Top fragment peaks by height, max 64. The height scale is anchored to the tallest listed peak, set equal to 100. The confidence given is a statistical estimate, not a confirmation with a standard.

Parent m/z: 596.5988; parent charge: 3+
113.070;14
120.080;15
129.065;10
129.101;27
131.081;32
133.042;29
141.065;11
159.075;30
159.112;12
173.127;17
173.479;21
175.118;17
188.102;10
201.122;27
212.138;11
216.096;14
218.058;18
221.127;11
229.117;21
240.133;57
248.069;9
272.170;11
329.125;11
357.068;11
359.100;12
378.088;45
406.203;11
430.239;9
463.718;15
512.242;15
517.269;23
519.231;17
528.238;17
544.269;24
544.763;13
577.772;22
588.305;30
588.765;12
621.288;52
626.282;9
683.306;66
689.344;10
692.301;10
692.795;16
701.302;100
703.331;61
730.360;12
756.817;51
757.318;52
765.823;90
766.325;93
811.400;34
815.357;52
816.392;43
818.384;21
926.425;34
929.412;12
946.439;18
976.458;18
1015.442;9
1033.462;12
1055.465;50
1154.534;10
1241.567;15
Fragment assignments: y1+ +R 175.118 | y4+ +SSY 512.242 | y5+ +N 626.282 | y6+ +G 683.306 | y7+ +K 811.400 | y7++ 406.203 | y8+ +D 926.425 | y8++ 463.718 | y9+ +E 1055.465 | y9++ 528.238 | y10+ +V 1154.534 | y10++ 577.772 | y11+ +S 1241.567 | y11++ 621.288 | y12++ +C[Carbamidomethyl] 701.302 | y13++ +E 765.823 | y14++ +V 815.357 | b2+ +GT 159.075 | y9-H2O++ 519.231 | y12-H2O++ 692.301 | y12-NH3++ 692.795 | y13-H2O++ 756.817 | b2-H2O+ 141.065 | b3-H2O+ 240.133 | a2+ 131.081 | internal TV-CO 173.127 | internal TV 201.122 | internal VE 229.117 | internal C[Carbamidomethyl]S 248.069 | imm C(cam) 133.042 | y13-H2O++ isotope 757.318 | y13++ isotope 766.325
Sequence: GTVEC[Carbamidomethyl]SVEDKGNSSYR
Match confidence: 99%
Calculated mass: 1786.7792 Da; Mass error: -2.6 ppm; Share of listed intensity explained: 65%; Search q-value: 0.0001; Observed mass: 1786.775 Da; Order not shown by the fragments: G1-T2, S13-Y15
Probably mixed in: C[Carbamidomethyl]GC[Carbamidomethyl]LDASGTPR/2 at m/z 597.26, with b2+ 218.058 | y2+ 272.170 | b3+ 378.088 | y4+ 430.239 | y5+ 517.269 | y6+ 588.305 | y7+ 703.331 | y10+ 1033.462

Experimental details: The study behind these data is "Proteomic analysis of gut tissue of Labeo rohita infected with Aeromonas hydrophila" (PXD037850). The sample derives from Labeo rohita. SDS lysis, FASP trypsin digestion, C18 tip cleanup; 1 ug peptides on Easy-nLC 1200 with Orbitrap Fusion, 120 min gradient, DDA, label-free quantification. Recorded for this sample: material: intestine tissue; treatment: vehicle (PBS injection); time: 48 hours post infection. Proteins were cut into peptides with trypsin. Precursors were fragmented using HCD; instrument: Orbitrap Fusion.